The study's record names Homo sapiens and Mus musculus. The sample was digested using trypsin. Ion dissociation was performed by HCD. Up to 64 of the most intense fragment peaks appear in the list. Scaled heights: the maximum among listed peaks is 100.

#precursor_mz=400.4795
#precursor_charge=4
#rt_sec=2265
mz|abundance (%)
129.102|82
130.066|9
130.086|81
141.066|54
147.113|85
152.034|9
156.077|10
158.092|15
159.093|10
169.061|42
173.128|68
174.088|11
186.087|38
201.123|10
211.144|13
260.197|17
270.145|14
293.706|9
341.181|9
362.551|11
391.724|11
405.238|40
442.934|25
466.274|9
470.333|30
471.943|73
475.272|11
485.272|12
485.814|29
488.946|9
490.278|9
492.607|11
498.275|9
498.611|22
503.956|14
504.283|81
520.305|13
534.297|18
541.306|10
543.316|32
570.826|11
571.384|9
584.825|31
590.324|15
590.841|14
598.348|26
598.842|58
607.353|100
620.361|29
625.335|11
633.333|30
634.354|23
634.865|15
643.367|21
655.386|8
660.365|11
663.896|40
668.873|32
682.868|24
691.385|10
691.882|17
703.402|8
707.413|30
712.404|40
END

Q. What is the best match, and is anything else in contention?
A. ANSLQDRIDRLAVK, 0.99

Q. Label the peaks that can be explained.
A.
ion	m/z
y1-H2O	129.102
y1-NH3	130.086
y1	147.113
a2	158.092
b2-NH3	169.061
int. SL-CO	173.128
b2	186.087
int. SL	201.123
y5^2+	293.706
y9^3+	362.551
y10^3+	405.238
y11^3+	442.934
y12^3+	471.943
y8^2+	485.814
y10-H2O^2+	598.348
y10-NH3^2+	598.842
y10^2+	607.353
b11-NH3^2+	633.333
y11-NH3^2+	655.386
y11^2+	663.896
y12^2+	707.413

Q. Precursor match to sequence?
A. The m/z calculates to 400.4798, so the error is -0.7 ppm.

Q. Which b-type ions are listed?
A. b2.

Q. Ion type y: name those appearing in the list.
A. y1, y5, y8, y9, y10, y11 and y12.